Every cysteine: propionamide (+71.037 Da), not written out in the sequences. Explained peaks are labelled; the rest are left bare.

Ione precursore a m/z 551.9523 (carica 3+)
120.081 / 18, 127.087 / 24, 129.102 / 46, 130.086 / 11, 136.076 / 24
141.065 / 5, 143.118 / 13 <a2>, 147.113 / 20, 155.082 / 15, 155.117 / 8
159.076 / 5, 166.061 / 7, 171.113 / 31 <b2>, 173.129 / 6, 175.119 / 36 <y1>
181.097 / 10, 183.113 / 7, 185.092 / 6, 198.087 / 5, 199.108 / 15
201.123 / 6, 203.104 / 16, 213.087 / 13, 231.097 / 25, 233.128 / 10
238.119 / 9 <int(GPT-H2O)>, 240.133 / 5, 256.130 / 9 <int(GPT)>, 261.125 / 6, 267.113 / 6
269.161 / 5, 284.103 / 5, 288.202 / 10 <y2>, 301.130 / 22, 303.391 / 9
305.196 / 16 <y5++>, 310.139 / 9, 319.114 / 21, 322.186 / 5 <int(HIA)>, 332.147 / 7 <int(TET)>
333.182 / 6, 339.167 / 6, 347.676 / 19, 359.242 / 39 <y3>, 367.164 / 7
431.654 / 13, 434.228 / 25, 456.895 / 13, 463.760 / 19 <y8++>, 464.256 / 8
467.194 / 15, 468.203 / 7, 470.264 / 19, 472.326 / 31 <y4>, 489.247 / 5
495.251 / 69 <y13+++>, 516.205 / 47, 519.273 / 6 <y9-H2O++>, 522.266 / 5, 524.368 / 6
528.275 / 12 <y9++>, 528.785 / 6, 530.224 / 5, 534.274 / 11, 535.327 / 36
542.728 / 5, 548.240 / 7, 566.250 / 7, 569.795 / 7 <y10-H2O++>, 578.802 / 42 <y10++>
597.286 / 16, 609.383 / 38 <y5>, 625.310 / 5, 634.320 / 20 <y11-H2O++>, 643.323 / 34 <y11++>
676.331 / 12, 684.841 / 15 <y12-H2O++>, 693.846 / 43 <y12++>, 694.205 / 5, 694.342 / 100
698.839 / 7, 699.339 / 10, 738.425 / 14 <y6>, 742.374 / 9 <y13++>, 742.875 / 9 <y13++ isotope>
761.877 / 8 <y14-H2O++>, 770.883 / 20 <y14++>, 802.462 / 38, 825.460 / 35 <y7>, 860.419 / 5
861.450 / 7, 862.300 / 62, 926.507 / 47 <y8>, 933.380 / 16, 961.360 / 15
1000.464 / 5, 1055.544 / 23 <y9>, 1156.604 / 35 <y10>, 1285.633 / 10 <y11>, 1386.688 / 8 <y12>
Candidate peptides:
1. LGPTETETSEHIAIR - secure, 99%
PTMs: none
Elemental formula: C70H116N20O26
Monoisotopic mass: 1652.8370 Da
Mass error: -1.1 ppm
Bonds covered: 14 of 14
Protein: Synemin (SYNM, O15061)
Position in protein: 1406-1420
Organism: Homo sapiens
Precursor neutral mass: 1652.835 Da
Order not shown by the fragments: none

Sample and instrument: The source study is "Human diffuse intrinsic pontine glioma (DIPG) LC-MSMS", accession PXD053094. The specimen is from Homo sapiens. Recorded for this sample: material: anti-Flag immunoprecipitate from whole-cell lysate; extract: Flag affinity pull-down, SDS-PAGE gel bands. Enzyme: trypsin. Precursors were fragmented using HCD; instrument: Q Exactive HF.